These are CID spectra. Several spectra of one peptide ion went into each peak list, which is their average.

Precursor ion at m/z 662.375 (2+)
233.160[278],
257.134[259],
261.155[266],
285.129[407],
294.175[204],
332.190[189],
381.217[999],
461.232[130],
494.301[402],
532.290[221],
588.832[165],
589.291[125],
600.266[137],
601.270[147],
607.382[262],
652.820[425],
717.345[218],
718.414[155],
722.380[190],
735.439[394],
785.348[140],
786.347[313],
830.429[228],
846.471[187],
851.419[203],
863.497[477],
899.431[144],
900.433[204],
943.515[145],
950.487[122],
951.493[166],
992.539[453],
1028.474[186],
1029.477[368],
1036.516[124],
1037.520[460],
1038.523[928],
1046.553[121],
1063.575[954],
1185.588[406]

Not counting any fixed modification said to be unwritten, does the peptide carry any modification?
Modifications to report: none.

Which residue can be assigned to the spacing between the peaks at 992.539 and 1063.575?
Gap 71.036: alanine (A), residue mass 71.037.

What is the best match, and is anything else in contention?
{"FLAEQQLLPHK": "99%"}

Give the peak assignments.
381.217 y3 +PHK
494.301 y4 +L
607.382 y5 +L
735.439 y6 +Q
863.497 y7 +Q
992.539 y8 +E
1063.575 y9 +A
532.290 y9(2+)
588.832 y10(2+) +L
261.155 b2 +FL
332.190 b3 +A
461.232 b4 +E
589.291 b5 +Q
717.345 b6 +Q
830.429 b7 +L
943.515 b8 +L
718.414 y6-17
846.471 y7-17
1046.553 y9-17
233.160 a2

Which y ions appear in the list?
y3, y4, y5, y6, y7, y8, y9 and y10.

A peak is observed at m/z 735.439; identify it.
The identity of the m/z 735.439 peak is y6: the last 6 residues (QLLPHK), charge 1+.

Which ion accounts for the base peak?
For m/z 381.217, the assignment is y3: the last 3 residues (PHK), charge 1+.

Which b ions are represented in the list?
b2, b3, b4, b5, b6, b7 and b8.